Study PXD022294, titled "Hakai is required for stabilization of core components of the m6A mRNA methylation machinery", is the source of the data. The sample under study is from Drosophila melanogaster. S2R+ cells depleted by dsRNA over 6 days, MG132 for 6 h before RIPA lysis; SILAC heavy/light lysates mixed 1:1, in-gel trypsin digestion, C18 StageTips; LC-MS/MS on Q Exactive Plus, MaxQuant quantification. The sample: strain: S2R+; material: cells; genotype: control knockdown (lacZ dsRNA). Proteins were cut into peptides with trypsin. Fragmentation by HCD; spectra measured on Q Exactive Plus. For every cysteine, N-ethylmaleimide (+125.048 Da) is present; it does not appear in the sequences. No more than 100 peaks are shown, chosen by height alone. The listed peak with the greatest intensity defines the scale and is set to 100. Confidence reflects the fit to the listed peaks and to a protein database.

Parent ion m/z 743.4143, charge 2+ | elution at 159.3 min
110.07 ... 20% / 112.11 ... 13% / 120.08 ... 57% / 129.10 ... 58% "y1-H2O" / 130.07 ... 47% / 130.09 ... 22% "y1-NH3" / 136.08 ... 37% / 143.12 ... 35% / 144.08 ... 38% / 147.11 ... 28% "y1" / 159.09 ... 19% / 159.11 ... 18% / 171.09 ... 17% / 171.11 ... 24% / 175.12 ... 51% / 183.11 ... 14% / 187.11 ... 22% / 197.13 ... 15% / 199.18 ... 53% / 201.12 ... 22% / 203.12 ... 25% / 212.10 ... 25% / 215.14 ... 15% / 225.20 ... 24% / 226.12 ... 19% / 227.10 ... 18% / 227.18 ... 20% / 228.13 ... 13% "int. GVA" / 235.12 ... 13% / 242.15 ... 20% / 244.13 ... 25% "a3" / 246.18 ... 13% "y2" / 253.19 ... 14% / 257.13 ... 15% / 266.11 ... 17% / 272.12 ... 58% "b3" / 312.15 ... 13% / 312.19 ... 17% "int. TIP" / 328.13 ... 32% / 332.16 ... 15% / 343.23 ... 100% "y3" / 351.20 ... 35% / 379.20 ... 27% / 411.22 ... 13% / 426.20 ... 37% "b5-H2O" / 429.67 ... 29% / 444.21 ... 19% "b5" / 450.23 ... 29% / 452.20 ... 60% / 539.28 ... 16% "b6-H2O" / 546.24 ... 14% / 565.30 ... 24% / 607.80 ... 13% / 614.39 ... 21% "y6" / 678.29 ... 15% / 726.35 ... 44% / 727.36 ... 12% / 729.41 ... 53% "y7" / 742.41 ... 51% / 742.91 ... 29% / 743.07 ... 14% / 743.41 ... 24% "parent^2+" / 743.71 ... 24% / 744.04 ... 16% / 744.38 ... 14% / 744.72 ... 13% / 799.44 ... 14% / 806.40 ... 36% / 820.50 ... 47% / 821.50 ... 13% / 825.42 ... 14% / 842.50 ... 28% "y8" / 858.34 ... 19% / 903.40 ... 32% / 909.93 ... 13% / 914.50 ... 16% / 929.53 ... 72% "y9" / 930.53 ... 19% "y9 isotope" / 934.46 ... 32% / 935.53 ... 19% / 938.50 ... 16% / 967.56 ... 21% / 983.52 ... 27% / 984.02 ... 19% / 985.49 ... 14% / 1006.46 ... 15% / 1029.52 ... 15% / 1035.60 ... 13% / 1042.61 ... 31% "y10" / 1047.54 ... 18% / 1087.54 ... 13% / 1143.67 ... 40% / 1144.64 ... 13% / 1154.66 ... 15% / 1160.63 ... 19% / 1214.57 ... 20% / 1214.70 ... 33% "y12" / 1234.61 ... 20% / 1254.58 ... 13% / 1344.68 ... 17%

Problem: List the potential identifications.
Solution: DGVATLSLN(deam)GTIPVK
Posterior probability: 0.99

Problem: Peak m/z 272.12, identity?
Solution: The signal at m/z 272.12 is annotated b3: the first 3 residues (DGV), charge 1+.

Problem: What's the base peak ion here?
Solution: It is y3 at m/z 343.23: the last 3 residues (PVK), charge 1+.

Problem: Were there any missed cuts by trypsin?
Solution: No missed sites.

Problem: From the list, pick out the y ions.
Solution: y1, y2, y3, y6, y7, y8, y9, y10 and y12.